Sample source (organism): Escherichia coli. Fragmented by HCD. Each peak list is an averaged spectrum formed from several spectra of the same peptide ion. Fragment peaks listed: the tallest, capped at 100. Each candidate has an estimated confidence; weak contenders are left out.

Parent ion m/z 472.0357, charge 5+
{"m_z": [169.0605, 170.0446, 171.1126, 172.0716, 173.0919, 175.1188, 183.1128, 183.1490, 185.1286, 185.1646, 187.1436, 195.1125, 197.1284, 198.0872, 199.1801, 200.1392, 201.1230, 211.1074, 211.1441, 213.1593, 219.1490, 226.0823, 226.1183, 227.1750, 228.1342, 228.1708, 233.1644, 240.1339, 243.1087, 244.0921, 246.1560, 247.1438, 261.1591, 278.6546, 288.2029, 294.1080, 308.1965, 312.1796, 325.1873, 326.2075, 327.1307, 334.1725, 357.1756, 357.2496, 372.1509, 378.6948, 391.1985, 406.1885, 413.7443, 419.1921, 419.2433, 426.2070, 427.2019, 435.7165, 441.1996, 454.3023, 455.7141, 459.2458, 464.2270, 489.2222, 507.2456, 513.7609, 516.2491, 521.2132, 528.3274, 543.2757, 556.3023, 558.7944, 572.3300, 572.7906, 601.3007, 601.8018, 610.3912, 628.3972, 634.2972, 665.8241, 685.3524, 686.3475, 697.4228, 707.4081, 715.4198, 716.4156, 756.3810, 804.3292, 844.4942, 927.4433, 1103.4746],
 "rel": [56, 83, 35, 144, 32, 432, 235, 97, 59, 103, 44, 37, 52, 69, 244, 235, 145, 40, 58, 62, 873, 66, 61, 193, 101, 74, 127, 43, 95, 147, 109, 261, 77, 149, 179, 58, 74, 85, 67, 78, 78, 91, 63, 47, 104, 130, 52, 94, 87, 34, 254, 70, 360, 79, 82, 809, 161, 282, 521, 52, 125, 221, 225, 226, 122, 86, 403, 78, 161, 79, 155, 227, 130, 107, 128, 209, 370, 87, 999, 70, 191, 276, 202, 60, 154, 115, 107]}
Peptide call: KVEADC[Carbamidomethyl]RATLGEVGNAEHMLR (confidence 0.99)
Formula: C96H162N32O33S2; Calculated monoisotopic mass: 2355.1423 Da; Share of listed intensity explained: 34%; Protein match: Large ribosomal subunit protein uL2 (rplB, P60422); Protein positions: 183-203; Protein's organism: Escherichia coli; Residues the ladder does not order: K1-V2, E3-D5, C6-T9, A16-E17
Peak identities: [(175.1188, "y1"), (211.1441, "b2-NH3"), (228.1708, "b2"), (243.1087, "internal GNA"), (278.6546, "y4++"), (288.2029, "y2"), (334.1725, "y5-H2O++"), (372.1509, "internal GNAE"), (378.6948, "y6++"), (419.2433, "y3"), (427.2019, "y7-NH3++"), (435.7165, "y7++"), (455.7141, "y8-NH3++"), (464.2270, "y8++"), (489.2222, "internal C[Carbamidomethyl]RAT"), (507.2456, "b9-H2O++"), (513.7609, "y9++"), (516.2491, "b9++"), (543.2757, "b5"), (556.3023, "y4"), (572.7906, "b10++"), (601.3007, "b11++"), (601.8018, "b11++ M+1"), (665.8241, "b12++"), (756.3810, "y6"), (927.4433, "y8")]